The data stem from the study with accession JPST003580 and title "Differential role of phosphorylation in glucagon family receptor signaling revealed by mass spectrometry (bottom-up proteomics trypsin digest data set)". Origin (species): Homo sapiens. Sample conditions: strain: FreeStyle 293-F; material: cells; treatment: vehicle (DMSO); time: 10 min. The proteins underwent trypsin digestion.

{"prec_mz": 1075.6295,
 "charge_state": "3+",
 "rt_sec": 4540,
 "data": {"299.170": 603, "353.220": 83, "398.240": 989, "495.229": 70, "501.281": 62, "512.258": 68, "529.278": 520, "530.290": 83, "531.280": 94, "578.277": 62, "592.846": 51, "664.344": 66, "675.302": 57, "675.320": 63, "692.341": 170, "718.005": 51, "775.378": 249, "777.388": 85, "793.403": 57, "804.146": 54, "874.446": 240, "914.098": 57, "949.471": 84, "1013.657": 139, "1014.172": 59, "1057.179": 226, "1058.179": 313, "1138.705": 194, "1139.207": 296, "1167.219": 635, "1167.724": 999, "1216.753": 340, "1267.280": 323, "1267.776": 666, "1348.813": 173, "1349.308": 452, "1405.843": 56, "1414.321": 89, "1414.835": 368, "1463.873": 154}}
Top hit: (cam)-LQVMYTVGYSLSLATLLLALLILSLFRR
Certainty: 40%
Could also be: nothing close
Precursor neutral mass: 3223.867 Da
Annotated peaks: 1167.724: y21(2+)+i; 398.240: b3; 1267.776: y23(2+)+i; 1167.219: y21(2+); 299.170: b2; 529.278: b4; 1349.308: y24(2+)+i; 1216.753: y22(2+); 1267.280: y23(2+); 1139.207: y20(2+)+i; 775.378: b6-H2O; 874.446: b7-H2O; 1057.179: y19(2+); 1138.705: y20(2+); 1348.813: y24(2+); 692.341: b5; 1463.873: y26(2+); 1013.657: y18(2+); 1414.321: y25(2+); 949.471: b8; 495.229: int. VMYT; 512.258: b4-NH3; 664.344: a5; 675.320: b5-NH3; 793.403: b6; 1405.843: y25-NH3(2+)